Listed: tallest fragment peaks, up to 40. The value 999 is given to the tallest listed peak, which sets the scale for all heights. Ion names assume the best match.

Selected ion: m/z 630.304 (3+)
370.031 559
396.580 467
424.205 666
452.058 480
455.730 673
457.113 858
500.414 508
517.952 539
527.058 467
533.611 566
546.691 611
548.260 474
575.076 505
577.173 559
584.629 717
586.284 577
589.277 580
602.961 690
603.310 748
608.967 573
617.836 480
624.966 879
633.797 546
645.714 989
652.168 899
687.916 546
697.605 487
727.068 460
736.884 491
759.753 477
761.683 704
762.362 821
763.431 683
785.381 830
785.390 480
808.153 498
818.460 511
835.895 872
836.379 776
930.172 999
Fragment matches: y7++ = 424.21, b7 = 785.38, b11++ = 633.80, b13++ = 762.36, b14++ = 835.90, precursor-CH4SO+++ = 608.97
Candidate peptides:
- [Acetyl]-ADRDATLWASHEKM[Oxidation]LS, probability 90%
Elemental formula: C80H125N23O28S | Bond coverage: 5 of 15 | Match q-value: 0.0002 | Species: Mus musculus | Neutral mass: 1887.890 Da | Order not shown by the fragments: A1-L7, W8-A9, S10-H11, E12-K13, L15-S16

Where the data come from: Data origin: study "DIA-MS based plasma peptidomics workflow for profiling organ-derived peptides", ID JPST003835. The sample derives from Mus musculus. Conditions of this sample: material: liver; extract: endogenous peptide extract. Digestion protocol: none (no protease). The data come from timsTOF HT.